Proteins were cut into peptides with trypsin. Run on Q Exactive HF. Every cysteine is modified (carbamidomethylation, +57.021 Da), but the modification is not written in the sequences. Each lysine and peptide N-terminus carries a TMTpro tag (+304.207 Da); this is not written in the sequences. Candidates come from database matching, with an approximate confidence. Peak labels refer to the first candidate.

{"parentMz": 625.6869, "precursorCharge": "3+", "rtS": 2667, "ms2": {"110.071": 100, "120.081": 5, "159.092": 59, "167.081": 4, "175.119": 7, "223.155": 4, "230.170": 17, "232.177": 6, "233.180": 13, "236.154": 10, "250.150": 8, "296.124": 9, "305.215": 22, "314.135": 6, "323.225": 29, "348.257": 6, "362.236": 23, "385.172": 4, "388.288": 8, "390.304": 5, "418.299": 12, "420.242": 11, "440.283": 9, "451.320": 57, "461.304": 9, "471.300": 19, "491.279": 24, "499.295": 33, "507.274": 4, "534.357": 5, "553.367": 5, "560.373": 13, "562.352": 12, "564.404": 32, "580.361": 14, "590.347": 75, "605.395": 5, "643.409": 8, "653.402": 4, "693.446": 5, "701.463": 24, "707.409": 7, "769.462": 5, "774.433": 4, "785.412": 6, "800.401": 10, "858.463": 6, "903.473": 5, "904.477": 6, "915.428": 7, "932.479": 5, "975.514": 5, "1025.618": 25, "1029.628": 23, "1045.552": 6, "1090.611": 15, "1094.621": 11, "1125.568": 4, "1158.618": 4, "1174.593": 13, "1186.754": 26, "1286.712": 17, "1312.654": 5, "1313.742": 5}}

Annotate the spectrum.
imm. H = 110.071; int PSE-H2O = 296.124; whole tag = 305.215; int PSE = 314.135; int PSEA = 385.172; b1 = 420.242; y1 = 451.320; b2 = 491.279; a3 = 562.352; y2 = 564.404; b3 = 590.347; y3 = 701.463; b5 = 774.433; b6 = 903.473; b6 isotope = 904.477; b8 = 1045.552; b9 = 1174.593

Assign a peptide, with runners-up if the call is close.
DAVPSEAAEHLK
Probability correct: 0.99
Close rivals: none found

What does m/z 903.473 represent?
The ion b6 gives the peak at m/z 903.473; it corresponds to the first 6 residues (DAVPSE), charge 1+.

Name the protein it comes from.
Lysosomal-trafficking regulator (Lyst, A0A8I6B436), residues 459 to 470; the same sequence is also encoded elsewhere (other genes: 2).

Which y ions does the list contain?
y1, y2 and y3.